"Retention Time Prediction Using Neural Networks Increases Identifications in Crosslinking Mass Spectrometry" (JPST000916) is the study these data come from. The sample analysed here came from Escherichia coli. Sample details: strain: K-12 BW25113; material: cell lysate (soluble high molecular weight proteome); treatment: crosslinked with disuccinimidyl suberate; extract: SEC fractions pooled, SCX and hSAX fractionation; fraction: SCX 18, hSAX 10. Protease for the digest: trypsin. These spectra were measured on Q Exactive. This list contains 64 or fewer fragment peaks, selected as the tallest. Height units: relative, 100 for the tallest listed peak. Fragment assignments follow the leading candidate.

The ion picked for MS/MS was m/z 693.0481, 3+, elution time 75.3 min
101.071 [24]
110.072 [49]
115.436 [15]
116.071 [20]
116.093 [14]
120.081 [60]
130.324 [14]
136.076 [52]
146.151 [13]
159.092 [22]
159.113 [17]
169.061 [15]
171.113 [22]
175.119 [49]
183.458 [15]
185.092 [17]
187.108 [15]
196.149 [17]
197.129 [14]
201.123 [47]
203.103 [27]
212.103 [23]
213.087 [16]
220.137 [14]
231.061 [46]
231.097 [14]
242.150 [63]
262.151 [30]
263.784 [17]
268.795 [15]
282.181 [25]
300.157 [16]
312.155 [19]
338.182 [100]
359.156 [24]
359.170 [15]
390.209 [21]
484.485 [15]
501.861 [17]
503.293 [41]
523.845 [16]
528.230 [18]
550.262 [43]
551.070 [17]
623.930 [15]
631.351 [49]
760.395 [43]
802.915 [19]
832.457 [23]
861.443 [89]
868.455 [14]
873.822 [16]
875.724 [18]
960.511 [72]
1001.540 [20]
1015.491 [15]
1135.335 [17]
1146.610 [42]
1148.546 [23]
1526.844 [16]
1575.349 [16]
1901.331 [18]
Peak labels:
- 175.119: y1+ +R
- 262.151: y2+ +S
- 390.209: y3+ +Q
- 503.293: y4+ +I
- 631.351: y5+ +Q
- 760.395: y6+ +E
- 861.443: y7+ +T
- 960.511: y8+ +V
- 1146.610: y10+ +SV
- 242.150: b2+ +LQ
- 832.457: b7+
- 359.156: int. TEQ
- 101.071: Q immonium
- 120.081: F immonium
Leading candidate: LQTFTQIVSVVTEQIQSR (prob. 99%)
Modifications: none
Molecular formula: C91H153N25O30
Intensity explained: 37%
Bonds covered: 11 of 17
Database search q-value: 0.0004
From protein: Formate hydrogenlyase transcriptional activator FhlA (fhlA, P19323)
Position in protein: 153-170
Species: Escherichia coli